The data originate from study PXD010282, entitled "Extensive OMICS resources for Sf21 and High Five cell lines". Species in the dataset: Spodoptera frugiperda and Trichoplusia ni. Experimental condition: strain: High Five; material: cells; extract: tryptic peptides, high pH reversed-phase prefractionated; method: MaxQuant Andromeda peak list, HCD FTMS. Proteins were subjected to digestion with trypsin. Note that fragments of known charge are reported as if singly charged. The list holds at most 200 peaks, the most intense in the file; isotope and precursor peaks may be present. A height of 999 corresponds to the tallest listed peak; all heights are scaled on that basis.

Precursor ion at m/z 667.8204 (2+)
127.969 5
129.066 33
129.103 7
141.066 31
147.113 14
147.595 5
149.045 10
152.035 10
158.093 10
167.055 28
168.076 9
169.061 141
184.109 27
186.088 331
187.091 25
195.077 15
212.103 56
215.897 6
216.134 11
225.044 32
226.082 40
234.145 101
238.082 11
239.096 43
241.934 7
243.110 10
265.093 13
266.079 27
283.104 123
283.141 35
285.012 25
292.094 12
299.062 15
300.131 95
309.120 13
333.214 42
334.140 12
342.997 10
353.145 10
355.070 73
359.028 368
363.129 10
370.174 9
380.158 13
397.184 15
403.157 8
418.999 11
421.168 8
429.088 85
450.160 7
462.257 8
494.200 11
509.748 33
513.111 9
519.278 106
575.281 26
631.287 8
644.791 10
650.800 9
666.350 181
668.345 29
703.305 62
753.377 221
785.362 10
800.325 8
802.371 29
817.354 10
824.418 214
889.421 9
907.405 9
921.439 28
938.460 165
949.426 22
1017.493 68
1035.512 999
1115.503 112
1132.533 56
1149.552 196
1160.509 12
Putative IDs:
1. GQNPNASFGEVSK: 0.99
Modifications: none | Mass error: +0.0 ppm | Bonds covered: 10 of 12 | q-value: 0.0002
Fragment ions:
| m/z | ion |
|---|---|
| 1035.512 | y10 |
| 186.088 | b2 |
| 753.377 | y7 |
| 824.418 | y8 |
| 1149.552 | y11 |
| 938.460 | y9 |
| 169.061 | b2-NH3 |
| 283.104 | b3-NH3 |
| 519.278 | y5 |
| 234.145 | y2 |
| 300.131 | b3 |
| 1017.493 | y10-H2O |
| 1132.533 | y11-NH3 |
| 212.103 | internal-NP |
| 333.214 | y3 |
| 283.141 | internal-PNA |
| 509.748 | y10-NH3²⁺ |
| 921.439 | y9-NH3 |
| 184.109 | internal-NP-CO |
| 575.281 | y11²⁺ |
| 187.091 | b2 13C |
| 397.184 | b4 |
| 147.113 | y1 |
| 380.158 | b4-NH3 |
| 334.140 | internal-FGE |
| 216.134 | y2-H2O |
| 494.200 | b5-NH3 |
| 243.110 | internal-QN |
| 158.093 | a2 |
| 370.174 | internal-PNAS |
| 168.076 | b2-H2O |
| 462.257 | y4 |
| 129.103 | y1-H2O |